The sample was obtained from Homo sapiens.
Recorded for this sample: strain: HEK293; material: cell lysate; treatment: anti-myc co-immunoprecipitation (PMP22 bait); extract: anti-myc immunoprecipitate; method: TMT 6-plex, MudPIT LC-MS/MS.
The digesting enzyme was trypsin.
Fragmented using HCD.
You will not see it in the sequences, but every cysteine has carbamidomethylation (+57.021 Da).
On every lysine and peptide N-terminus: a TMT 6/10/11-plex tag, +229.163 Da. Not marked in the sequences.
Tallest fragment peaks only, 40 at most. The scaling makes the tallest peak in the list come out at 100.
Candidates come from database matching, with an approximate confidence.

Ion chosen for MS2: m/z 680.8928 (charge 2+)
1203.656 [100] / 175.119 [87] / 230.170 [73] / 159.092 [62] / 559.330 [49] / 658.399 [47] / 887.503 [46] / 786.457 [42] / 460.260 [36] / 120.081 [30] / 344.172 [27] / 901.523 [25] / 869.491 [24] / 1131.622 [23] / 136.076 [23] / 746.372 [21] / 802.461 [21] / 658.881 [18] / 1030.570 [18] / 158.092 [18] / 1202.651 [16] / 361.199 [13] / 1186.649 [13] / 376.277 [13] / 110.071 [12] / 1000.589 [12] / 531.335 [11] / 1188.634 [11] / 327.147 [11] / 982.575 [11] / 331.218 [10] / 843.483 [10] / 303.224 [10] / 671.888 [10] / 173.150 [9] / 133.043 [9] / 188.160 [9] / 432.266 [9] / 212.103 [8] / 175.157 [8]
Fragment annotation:
* 158.092 = y1-NH3
* 159.092 = W immonium
* 175.119 = y1
* 230.170 = cleaved tag
* 303.224 = a1
* 331.218 = b1
* 344.172 = y2-NH3
* 361.199 = y2
* 432.266 = a2
* 460.260 = b2
* 531.335 = a3
* 559.330 = b3
* 658.399 = b4
* 671.888 = p-H2O++
* 786.457 = b5
* 802.461 = y6
* 869.491 = b6-H2O
* 887.503 = b6
* 901.523 = y7
* 982.575 = b7-H2O
* 1000.589 = b7
* 1030.570 = y8
Possible sequences:
1) TEVVQTLWR (prob. 99%)
Formula: C59[13C]4H102N15[15N]O17; Theoretical neutral mass: 1359.7713 Da; Precursor error: -0.2 ppm; Bonds covered: 8 of 8; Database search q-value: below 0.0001; Protein: Ribosome assembly protein METTL17, mitochondrial (METTL17, Q9H7H0); Residues the ladder does not order: none